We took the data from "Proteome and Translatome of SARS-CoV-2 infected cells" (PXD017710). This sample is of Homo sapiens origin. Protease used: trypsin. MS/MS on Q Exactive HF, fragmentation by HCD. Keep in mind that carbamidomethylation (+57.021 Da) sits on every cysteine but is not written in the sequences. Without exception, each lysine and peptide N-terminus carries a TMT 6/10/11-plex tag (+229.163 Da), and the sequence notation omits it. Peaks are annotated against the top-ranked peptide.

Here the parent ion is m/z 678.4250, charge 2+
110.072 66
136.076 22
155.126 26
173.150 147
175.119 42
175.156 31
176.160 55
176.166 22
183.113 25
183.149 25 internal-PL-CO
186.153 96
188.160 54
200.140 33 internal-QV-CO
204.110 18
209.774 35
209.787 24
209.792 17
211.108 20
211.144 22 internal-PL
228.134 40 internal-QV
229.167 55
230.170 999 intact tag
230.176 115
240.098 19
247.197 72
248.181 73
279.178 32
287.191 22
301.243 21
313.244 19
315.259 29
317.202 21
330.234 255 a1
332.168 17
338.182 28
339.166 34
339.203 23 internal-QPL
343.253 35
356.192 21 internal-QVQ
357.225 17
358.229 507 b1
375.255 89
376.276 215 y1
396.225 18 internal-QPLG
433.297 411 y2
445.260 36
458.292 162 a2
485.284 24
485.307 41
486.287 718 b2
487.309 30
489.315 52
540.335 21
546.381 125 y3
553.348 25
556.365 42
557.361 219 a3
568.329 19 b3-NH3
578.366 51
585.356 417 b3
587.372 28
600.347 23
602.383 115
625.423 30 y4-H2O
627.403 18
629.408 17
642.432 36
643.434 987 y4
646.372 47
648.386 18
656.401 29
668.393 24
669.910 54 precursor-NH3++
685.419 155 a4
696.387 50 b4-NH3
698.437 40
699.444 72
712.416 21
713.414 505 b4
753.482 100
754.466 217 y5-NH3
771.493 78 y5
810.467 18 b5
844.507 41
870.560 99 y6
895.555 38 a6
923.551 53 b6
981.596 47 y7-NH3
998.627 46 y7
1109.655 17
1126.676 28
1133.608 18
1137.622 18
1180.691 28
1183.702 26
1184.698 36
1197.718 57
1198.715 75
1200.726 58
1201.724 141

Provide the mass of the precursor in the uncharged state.
With 1.00728 as the proton mass, (m/z − 1.00728) × 2 = 1354.835 Da.

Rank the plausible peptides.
{"QQVQPLGK": 0.99}

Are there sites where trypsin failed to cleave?
No missed cleavages.